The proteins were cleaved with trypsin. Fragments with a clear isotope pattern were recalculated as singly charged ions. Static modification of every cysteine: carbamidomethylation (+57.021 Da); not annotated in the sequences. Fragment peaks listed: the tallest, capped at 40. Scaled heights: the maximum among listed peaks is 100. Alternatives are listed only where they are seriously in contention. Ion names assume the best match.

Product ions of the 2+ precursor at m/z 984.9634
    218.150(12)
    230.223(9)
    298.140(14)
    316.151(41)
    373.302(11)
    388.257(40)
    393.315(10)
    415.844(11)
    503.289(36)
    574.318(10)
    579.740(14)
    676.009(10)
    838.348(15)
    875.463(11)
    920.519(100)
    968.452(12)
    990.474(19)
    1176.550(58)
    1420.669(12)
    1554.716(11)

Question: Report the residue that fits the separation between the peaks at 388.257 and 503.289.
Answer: gap=115.032; residue=asparagine (N) with deamidation; residue mass=115.027

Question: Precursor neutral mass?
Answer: In daltons, 1967.912, from (m/z − 1.00728) × 2.

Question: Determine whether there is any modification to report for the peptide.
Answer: Yes - deamidation on N14.

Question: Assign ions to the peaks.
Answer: y2 218.150, y4 388.257, y5 503.289, y6 574.318, y9 875.463, y10 990.474, y11 1176.550, y14 1554.716, b3 316.151, b3-H2O 298.140

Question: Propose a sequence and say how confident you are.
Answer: LSDVTNYWDTEAAN(deam)GIAK, 0.99

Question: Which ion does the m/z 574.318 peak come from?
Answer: The signal at m/z 574.318 is annotated y6: the last 6 residues (ANGIAK), charge 1+.

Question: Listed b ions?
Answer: b3.